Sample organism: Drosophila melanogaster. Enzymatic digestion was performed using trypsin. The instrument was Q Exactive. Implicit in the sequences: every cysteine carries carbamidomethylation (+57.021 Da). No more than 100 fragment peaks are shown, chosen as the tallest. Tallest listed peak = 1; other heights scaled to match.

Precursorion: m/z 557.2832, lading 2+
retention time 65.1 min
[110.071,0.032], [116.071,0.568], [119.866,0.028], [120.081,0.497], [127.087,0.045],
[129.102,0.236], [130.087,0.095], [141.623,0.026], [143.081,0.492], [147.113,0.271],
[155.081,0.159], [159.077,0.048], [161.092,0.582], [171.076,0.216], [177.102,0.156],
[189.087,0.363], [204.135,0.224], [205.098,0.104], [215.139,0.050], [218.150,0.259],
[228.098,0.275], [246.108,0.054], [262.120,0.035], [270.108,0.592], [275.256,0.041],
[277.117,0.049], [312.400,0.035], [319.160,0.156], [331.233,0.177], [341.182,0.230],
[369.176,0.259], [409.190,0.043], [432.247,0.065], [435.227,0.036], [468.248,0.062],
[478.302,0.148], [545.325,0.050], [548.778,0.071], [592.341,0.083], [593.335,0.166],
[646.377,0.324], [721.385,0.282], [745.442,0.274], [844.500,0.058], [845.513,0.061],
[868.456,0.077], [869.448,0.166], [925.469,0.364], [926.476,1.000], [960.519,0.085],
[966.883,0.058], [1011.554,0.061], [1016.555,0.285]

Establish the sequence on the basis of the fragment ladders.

The neutral mass is 1112.552 Da for the 2+ precursor at m/z 557.2832.

The y series is read from the C-terminus and starts from water plus a proton (19.018):
y1 147.113: +128.095 = K
y2 218.150: +71.037 = A
y3 331.233: +113.083 = L/I
y4 478.302: +147.069 = F
y5 592.341: +114.039 = N
y6 721.385: +129.044 = E
y7 868.456: +147.071 = F
y8 925.469: +57.013 = G
Last y ion to whole peptide (MH+): 188.09 = a gap consistent with S + T

b ions in order from the N-terminus, measured from a proton (1.007):
b2 189.087: +188.080 = a gap consistent with G + M, or S + T
b3 246.108: +57.021 = G

Combined: (188.080 Da)GFENFLAK. These steps give only the mass of each gap. Mass does not tell L from I, so L stands for either.

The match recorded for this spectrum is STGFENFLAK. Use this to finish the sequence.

ST accounts for the 188.080 gap (calc. 188.080).
Its calculated mass is 1112.550 Da, and the precursor gives 1112.552.

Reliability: almost certain, 99%
Peak identities:
| m/z | ion |
|---|---|
| 161.092 | a2 |
| 120.081 | F immonium |
| 925.469 | y8 |
| 189.087 | b2 |
| 721.385 | y6 |
| 228.098 | b3-H2O |
| 147.113 | y1 |
| 218.150 | y2 |
| 129.102 | y1-H2O |
| 171.076 | b2-H2O |
| 331.233 | y3 |
| 478.302 | y4 |
| 130.087 | y1-NH3 |
| 592.341 | y5 |
| 868.456 | y7 |
| 246.108 | b3 |